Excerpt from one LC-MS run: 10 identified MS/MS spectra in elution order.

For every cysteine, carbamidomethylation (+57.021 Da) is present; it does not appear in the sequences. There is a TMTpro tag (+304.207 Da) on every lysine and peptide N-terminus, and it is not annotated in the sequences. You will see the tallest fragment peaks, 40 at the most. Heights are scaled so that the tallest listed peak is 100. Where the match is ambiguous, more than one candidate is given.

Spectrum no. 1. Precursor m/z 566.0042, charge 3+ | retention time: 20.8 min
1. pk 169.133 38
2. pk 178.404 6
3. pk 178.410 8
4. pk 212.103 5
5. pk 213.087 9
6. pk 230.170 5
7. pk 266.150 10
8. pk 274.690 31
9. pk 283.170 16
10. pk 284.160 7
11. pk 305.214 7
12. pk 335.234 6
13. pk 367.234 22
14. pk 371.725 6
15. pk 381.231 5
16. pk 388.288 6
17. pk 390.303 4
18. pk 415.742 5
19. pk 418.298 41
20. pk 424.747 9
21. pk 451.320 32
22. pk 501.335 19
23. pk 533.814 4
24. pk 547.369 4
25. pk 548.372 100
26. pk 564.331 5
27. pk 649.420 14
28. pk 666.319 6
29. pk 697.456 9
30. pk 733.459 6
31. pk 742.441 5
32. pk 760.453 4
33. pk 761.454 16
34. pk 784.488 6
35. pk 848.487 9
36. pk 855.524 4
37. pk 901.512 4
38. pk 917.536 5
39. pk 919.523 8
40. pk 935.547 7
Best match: LM(+15.99)PVSAQTPK (prob. 99%)
Mass error: +1.3 ppm
Backbone bonds with an ion: 7 of 9
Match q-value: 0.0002
From protein: M-phase phosphoprotein 8 (MPHOSPH8, Q99549)
Assigned peaks:
- 548.372: y2
- 418.298: b1
- 451.320: y1
- 274.690: y2++
- 501.335: b2-CH4SO
- 761.454: b4
- 649.420: y3
- 266.150: internal PVS-H2O
- 697.456: b4-CH4SO
- 848.487: b5
- 919.523: b6
- 284.160: internal PVS
- 305.214: tag ion
- 935.547: y6
- 784.488: b5-CH4SO
- 733.459: a4
- 917.536: y6-H2O
- 855.524: b6-CH4SO
- 901.512: b6-H2O
- 760.453: y4-NH3
- 390.303: a1

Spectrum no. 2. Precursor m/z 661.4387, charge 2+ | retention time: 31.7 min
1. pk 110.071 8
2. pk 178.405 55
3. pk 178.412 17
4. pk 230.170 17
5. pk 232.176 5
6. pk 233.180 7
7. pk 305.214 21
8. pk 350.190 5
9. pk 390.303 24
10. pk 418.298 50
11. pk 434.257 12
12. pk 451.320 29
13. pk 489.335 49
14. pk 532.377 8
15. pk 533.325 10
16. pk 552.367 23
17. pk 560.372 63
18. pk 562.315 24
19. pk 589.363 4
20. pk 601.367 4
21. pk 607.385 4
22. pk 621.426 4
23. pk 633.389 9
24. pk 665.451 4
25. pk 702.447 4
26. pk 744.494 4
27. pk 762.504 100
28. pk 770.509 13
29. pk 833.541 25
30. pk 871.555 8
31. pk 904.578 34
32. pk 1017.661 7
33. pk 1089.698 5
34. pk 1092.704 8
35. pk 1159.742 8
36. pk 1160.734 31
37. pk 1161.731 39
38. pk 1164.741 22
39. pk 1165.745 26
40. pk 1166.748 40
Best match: IAAPLTK (prob. 90%); LAAPLTK (prob. 5%)
Mass alone cannot separate the I and L versions.
Mass error: +0.2 ppm
Backbone bonds with an ion: 6 of 6
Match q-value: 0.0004
Assigned peaks (first sequence):
- 762.504: y4
- 560.372: b3
- 418.298: b1
- 489.335: b2
- 904.578: y6
- 451.320: y1
- 833.541: y5
- 390.303: a1
- 552.367: y2
- 305.214: tag ion
- 770.509: b5
- 871.555: b6
- 532.377: a3
- 744.494: y4-H2O
- 665.451: y3

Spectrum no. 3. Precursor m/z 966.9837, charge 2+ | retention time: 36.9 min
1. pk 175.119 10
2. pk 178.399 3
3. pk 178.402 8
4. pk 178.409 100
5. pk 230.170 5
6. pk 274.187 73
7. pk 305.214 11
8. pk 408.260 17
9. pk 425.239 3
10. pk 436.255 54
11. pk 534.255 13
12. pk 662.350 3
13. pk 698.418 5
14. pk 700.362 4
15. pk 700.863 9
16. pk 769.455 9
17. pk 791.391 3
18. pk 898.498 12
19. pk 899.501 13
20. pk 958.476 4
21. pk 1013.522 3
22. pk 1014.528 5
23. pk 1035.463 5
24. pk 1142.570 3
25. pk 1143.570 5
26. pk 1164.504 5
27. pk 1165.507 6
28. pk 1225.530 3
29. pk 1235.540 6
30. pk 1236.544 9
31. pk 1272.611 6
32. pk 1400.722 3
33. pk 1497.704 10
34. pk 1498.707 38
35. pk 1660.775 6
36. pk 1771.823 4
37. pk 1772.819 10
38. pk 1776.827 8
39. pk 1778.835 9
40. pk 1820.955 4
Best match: MPEEEDEAPVLDVR (prob. 99%)
Mass error: +3.0 ppm
Backbone bonds with an ion: 9 of 13
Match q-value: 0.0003
From protein: REST corepressor 1 (RCOR1, Q9UKL0)
Assigned peaks:
- 274.187: y2
- 436.255: b1
- 408.260: a1
- 899.501: y8 isotope
- 898.498: y8
- 305.214: tag ion
- 1497.704: y13
- 175.119: y1
- 769.455: y7
- 1235.540: b8
- 1165.507: b7 isotope
- 698.418: y6
- 1035.463: b6
- 1164.504: b7
- 425.239: internal PVLD
- 662.350: b3
- 791.391: b4
- 1013.522: y9
- 1142.570: y10

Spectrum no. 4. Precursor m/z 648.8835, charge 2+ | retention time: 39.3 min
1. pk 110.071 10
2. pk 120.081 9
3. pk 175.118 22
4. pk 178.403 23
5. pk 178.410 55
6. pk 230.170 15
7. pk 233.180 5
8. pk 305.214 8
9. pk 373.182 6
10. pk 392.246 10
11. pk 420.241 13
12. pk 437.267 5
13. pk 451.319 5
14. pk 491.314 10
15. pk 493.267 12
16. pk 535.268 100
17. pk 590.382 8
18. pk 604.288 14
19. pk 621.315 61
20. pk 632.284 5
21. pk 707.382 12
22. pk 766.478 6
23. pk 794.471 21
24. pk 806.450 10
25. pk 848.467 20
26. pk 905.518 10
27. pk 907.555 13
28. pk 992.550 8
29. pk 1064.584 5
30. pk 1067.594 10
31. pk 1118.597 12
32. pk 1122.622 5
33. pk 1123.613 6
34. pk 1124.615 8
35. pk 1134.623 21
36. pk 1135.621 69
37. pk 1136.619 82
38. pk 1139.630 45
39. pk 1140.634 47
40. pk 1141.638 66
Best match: SVVGFLSQR (prob. 99%)
Mass error: +0.2 ppm
Backbone bonds with an ion: 6 of 8
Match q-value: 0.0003
From protein: DDB1- and CUL4-associated factor 5 (DCAF5, Q96JK2)
Assigned peaks:
- 175.118: y1
- 794.471: b5
- 907.555: b6
- 707.382: y6
- 905.518: y8
- 392.246: b1
- 491.314: b2
- 806.450: y7
- 120.081: imm. F
- 590.382: b3
- 305.214: tag ion
- 766.478: a5
- 373.182: y3-NH3

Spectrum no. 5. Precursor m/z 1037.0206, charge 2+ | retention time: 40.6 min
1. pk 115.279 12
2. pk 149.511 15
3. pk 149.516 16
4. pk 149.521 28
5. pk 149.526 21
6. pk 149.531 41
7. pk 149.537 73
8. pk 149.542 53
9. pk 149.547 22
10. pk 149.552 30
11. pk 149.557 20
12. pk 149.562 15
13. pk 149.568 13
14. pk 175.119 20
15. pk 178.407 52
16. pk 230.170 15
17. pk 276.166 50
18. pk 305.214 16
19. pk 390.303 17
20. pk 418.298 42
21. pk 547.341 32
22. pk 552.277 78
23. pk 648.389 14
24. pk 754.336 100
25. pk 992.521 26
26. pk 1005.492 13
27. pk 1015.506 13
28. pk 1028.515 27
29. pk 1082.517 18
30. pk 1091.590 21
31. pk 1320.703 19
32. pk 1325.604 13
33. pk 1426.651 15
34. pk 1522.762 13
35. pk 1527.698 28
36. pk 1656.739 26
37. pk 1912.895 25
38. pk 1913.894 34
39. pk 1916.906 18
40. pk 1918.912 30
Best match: LETTNEVIDSDFETR (prob. 99%)
Mass error: +1.5 ppm
Backbone bonds with an ion: 9 of 14
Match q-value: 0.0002
Assigned peaks:
- 754.336: y6
- 552.277: y4
- 276.166: y2
- 418.298: b1
- 547.341: b2
- 1028.515: parent-NH3++
- 992.521: b6
- 1091.590: b7
- 175.119: y1
- 390.303: a1
- 305.214: tag ion
- 648.389: b3

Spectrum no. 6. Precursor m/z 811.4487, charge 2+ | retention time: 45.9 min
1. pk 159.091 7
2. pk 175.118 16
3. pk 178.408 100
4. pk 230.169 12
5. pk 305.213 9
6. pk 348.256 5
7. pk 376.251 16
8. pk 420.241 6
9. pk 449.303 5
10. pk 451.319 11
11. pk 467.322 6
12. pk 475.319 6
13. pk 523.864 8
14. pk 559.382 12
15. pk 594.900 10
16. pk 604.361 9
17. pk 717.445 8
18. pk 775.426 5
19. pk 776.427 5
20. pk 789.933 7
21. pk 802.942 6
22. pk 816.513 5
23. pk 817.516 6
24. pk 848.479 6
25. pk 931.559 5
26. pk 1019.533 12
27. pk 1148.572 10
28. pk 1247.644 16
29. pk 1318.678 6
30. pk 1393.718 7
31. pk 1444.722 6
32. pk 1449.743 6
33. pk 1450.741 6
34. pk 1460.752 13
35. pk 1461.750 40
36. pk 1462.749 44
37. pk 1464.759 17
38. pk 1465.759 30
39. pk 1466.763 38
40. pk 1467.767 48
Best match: AVELVNTWTER (prob. 90%)
Mass error: +2.0 ppm
Backbone bonds with an ion: 6 of 10
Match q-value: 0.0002
From protein: FYVE, RhoGEF and PH domain-containing protein 1 (FGD1, P98174)
Assigned peaks:
- 175.118: y1
- 376.251: b1
- 305.213: tag ion
- 604.361: b3
- 717.445: b4
- 159.091: imm. W
- 475.319: b2
- 816.513: b5
- 348.256: a1

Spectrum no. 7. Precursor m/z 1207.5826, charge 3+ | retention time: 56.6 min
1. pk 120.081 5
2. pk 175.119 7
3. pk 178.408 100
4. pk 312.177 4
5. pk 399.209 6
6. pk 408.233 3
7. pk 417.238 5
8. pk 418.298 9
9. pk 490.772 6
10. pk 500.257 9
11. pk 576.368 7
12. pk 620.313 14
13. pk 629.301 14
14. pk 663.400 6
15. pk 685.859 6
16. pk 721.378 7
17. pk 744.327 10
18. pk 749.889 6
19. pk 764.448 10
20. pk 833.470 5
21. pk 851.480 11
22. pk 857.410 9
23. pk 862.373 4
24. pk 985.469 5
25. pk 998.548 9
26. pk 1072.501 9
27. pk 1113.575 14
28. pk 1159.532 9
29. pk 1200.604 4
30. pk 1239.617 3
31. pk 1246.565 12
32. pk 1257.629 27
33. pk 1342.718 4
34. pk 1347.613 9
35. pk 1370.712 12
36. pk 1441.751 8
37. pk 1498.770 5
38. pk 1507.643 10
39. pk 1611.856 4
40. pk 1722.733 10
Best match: IGTSTSFDSGIAGLSSISQCTSSSQLDETSHR (prob. 99%)
Mass error: +0.8 ppm
Backbone bonds with an ion: 27 of 31
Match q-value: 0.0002
From protein: Kinesin-like protein KIF20A (KIF20A, O95235)
Assigned peaks:
- 1257.629: b10
- 629.301: y5
- 1113.575: b8
- 1246.565: y11
- 1370.712: b11
- 851.480: b6
- 744.327: y6
- 764.448: b5
- 1507.643: y13
- 1722.733: y15
- 1347.613: y12
- 418.298: b1
- 500.257: y4
- 857.410: y7
- 1159.532: y10
- 1072.501: y9
- 998.548: b7
- 1441.751: b12
- 175.119: y1
- 576.368: b3
- 663.400: b4
- 399.209: y3
- 833.470: b6-H2O
- 985.469: y8
- 120.081: imm. F
- 1498.770: b13
- 312.177: y2
- 1200.604: b9
- 1342.718: a11
- 1611.856: b14
- 1239.617: b10-H2O

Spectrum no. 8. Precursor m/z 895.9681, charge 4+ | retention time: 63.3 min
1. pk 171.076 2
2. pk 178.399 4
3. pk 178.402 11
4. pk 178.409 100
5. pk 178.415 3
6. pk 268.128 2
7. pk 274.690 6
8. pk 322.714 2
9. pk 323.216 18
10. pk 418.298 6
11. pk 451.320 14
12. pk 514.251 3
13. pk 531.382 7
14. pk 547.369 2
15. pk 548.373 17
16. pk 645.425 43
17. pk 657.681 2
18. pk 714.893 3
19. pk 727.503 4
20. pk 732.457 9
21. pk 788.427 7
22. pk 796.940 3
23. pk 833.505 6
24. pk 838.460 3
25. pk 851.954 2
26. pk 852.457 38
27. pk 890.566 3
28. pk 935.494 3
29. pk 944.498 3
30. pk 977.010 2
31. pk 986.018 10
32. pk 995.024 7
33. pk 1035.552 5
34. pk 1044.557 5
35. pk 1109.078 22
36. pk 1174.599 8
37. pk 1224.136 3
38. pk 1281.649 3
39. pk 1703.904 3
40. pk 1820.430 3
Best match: ILPVYEQGSHFQPSTVEMVDGETSPPK (prob. 99%)
Mass error: +0.5 ppm
Backbone bonds with an ion: 19 of 26
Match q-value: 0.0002
From protein: DNA topoisomerase 3-alpha (TOP3A, Q13472)
Assigned peaks:
- 645.425: y3
- 852.457: b12++
- 1109.078: b17++
- 323.216: y3++
- 548.373: y2
- 451.320: y1
- 986.018: b15-H2O++
- 732.457: y4
- 1174.599: b18++
- 531.382: b2
- 995.024: b15++
- 788.427: b11++
- 274.690: y2++
- 833.505: y5
- 418.298: b1
- 1044.557: b16++
- 1035.552: b16-H2O++
- 727.503: b4
- 944.498: b14++
- 935.494: b14-H2O++
- 1224.136: b19++
- 1281.649: b20++
- 890.566: b5
- 1703.904: b12
- 714.893: b10++
- 514.251: internal PSTVE

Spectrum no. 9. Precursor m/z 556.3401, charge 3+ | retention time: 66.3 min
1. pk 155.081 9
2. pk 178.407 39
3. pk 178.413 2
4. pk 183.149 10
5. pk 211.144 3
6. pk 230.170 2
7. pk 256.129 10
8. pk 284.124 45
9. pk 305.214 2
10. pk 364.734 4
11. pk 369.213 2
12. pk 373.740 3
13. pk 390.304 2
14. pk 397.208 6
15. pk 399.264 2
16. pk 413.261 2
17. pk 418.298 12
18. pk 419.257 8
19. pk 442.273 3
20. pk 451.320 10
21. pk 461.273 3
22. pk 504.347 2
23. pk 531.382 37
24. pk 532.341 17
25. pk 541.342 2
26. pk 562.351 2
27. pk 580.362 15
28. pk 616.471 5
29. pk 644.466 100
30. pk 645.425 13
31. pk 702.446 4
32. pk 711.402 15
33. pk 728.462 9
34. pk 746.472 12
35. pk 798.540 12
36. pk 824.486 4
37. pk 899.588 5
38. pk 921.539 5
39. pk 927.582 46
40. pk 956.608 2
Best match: NLLTPLMEK (prob. 99%)
Mass error: +0.0 ppm
Backbone bonds with an ion: 8 of 8
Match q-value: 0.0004
From protein: Exportin-T (XPOT, O43592)
Assigned peaks:
- 532.341: b2
- 580.362: y2
- 711.402: y3
- 645.425: b3
- 746.472: b4
- 451.320: y1
- 728.462: b4-H2O
- 419.257: b1
- 921.539: y5
- 824.486: y4
- 461.273: y5++
- 305.214: tag ion
- 956.608: b6
- 504.347: a2
- 562.351: y2-H2O

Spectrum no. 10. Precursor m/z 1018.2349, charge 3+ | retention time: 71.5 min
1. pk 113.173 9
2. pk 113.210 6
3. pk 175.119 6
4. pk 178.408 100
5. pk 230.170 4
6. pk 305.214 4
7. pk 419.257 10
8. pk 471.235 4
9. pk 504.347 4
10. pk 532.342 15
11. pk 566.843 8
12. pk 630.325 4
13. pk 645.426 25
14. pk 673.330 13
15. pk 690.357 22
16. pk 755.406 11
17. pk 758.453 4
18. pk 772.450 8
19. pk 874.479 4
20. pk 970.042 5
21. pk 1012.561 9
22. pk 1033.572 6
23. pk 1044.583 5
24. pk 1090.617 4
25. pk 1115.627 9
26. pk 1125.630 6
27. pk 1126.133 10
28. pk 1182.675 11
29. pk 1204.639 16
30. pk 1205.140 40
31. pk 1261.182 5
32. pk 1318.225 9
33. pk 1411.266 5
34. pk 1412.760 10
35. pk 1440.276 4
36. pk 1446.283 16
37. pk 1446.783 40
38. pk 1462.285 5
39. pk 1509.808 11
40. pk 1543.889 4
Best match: NLLPAYRPNLSPPAEAGLALPPTGYR (prob. 99%)
Mass error: -0.1 ppm
Backbone bonds with an ion: 13 of 25
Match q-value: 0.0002
From protein: Zinc finger protein 687 (ZNF687, Q8N1G0)
Assigned peaks:
- 1205.140: y23++ isotope
- 645.426: b3
- 690.357: y6
- 1204.639: y23++
- 532.342: b2
- 673.330: y6-NH3
- 755.406: y15++
- 1509.808: y15
- 1126.133: b19++ isotope
- 419.257: b1
- 1412.760: y14
- 1115.627: y11
- 1012.561: parent-NH3+++
- 772.450: b11++
- 566.843: b7++
- 1125.630: b19++
- 1033.572: b17++
- 175.119: y1
- 1261.182: y24++
- 1044.583: y10
- 504.347: a2
- 874.479: y8
- 1543.889: b11
- 305.214: tag ion

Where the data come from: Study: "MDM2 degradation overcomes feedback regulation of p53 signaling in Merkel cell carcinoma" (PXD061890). Sample from Homo sapiens. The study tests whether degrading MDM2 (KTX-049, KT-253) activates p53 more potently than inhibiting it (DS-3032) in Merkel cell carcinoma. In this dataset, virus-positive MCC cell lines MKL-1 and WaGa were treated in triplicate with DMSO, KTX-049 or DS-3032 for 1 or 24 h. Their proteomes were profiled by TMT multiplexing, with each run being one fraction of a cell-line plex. Peptides were produced with trypsin as the protease. Fragmentation was carried out by HCD, with Orbitrap Fusion Lumos as the instrument.